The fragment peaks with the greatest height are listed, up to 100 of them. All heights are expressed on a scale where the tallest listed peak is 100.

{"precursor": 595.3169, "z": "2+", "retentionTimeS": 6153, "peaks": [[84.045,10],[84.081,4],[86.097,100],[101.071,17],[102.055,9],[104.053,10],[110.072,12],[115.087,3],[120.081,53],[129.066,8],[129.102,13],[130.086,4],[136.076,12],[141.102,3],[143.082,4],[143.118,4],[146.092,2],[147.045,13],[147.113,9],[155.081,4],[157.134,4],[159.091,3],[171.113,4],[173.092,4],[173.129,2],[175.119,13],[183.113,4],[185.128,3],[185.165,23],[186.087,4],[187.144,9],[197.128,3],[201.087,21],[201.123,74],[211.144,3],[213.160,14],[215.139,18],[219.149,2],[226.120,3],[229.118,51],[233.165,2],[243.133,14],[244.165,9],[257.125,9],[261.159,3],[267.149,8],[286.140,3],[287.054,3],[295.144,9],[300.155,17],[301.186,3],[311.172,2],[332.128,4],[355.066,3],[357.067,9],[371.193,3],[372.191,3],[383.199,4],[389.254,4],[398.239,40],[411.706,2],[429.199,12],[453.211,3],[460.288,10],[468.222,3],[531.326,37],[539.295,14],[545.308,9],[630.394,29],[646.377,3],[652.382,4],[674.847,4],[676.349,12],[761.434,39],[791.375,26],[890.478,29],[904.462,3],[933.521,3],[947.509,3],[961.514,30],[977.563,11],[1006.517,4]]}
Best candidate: DLAEMVAATLR
Estimated confidence: 99%
Chemical formula: C50H88N14O17S | Calculated mass: 1188.6173 Da | Error: +1.7 ppm | Share of listed intensity explained: 56% | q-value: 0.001 | Precursor neutral mass: 1188.619 Da | Residues whose order the peaks leave open: D1-L2, T9-L10
Peak assignments: imm L/I at 86.097, a2 at 201.123, b2 at 229.118, y7 at 761.434, y5 at 531.326, y9 at 961.514, y8 at 890.478, y6 at 630.394, internal AE at 201.087, internal TL at 215.139, b3 at 300.155, y1 at 175.119, b4 at 429.199, y4 at 460.288, imm M at 104.053, imm E-H2O at 84.045, imm E at 102.055, internal TL-CO at 187.144, internal AT at 173.092, internal VA-CO at 143.118, internal AA at 143.082, internal AT-H2O at 155.081, internal LA-CO at 157.134, internal VA at 171.113, internal AEM at 332.128, y3 at 389.254, internal AA-CO at 115.087, internal TL-H2O at 197.128, internal LA at 185.128

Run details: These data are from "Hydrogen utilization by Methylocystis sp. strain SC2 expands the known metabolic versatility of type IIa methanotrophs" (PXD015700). Species of origin: Methylocystis hydrogenophila. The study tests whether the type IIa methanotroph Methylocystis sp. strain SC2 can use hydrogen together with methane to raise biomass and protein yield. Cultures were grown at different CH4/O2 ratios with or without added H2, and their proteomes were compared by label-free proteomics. The sample: strain: SC2; material: cells. For digestion, trypsin was used. Data acquired on Q Exactive.